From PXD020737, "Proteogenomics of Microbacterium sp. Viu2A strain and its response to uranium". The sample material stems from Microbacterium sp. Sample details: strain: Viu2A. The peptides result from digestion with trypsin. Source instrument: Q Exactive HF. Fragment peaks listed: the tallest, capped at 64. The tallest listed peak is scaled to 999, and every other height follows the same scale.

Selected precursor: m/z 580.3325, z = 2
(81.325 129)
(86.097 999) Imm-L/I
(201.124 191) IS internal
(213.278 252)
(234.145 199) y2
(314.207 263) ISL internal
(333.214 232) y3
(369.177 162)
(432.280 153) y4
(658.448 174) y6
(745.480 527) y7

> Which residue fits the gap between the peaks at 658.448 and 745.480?
The separation is 87.032, consistent with serine (S) at residue mass 87.032.

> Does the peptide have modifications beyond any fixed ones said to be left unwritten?
No, nothing to report.

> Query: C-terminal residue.
K = lysine.

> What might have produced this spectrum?
EGDISLLVVSK
Assignment confidence: confident

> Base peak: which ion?
Peak at m/z 86.097, assigned Imm-L/I: the immonium ion of leucine or isoleucine.

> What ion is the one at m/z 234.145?
The peak at m/z 234.145 comes from y2, that is, the last 2 residues (SK), charge 1+.

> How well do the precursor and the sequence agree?
The theoretical m/z is 580.3321, which gives an error of +0.7 ppm.